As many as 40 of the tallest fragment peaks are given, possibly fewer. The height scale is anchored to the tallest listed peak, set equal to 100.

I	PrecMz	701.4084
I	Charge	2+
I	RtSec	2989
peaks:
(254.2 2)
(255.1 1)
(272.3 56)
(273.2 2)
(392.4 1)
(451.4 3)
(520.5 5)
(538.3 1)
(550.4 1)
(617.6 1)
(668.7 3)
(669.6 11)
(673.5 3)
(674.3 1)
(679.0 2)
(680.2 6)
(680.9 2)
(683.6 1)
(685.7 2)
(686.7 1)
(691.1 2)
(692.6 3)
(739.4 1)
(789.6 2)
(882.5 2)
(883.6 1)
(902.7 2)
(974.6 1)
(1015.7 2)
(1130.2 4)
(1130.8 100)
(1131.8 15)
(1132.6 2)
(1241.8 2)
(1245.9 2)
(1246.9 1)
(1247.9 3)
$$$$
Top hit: [TMTpro]-SGAPTALLDPR (confidence 99%)
Formula: C55[13C]7H105N15[15N]2O19
Monoisotopic mass: 1400.7948 Da
Precursor error: +5.3 ppm
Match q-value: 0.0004
Protein match: Dedicator of cytokinesis protein 8 (DOCK8, Q8NF50)
Position in protein: 868-878
Protein's organism: Homo sapiens
Fragment matches: y2 272.3 | b3 520.5 | prec-H2O(2+) 692.6 | b7 902.7 | b9 1130.8 | b9 iso1 1131.8

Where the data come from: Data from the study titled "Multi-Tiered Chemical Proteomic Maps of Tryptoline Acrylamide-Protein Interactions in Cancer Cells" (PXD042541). The sample originates from Homo sapiens. Conditions of this sample: strain: Ramos; material: cells. enzyme=trypsin. The data were collected using CID fragmentation. Expect fragment mass errors of up to 0.5 m/z.